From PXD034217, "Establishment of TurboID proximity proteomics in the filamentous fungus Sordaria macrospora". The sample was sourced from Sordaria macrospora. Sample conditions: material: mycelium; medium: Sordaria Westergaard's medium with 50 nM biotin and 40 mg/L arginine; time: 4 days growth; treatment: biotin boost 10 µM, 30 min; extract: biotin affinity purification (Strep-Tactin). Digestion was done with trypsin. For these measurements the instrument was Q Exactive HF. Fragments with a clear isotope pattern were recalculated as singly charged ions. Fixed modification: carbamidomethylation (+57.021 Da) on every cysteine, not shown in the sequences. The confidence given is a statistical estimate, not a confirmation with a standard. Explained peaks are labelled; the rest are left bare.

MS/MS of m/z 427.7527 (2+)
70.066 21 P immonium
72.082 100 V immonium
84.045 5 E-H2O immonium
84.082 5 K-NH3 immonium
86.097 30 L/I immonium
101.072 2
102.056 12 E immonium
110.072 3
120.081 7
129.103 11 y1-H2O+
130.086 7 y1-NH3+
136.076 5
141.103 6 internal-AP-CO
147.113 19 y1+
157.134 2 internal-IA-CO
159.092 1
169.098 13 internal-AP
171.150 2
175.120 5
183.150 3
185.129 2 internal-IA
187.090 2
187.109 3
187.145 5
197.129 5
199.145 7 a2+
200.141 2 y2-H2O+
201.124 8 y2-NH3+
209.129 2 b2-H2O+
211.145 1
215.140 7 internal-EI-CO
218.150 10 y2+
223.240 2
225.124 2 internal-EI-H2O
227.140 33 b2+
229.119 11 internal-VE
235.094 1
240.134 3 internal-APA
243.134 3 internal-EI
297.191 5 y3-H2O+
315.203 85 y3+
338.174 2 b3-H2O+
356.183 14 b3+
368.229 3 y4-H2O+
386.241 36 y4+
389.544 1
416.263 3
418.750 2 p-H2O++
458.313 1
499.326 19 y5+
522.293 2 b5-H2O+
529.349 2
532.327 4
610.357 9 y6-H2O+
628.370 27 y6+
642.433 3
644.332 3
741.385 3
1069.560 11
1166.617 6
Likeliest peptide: [+27.9949]-VVEIAPAK
Conf.: probable, 85%
PTMs: formylation on the N-terminus | Calculated mass: 853.4909 Da | Precursor mass error: -0.1 ppm | Source protein: Pyruvate carboxylase (SMACR_05967, A0A8S8ZUM7) | Location: 261-268 | Taxon: Sordaria macrospora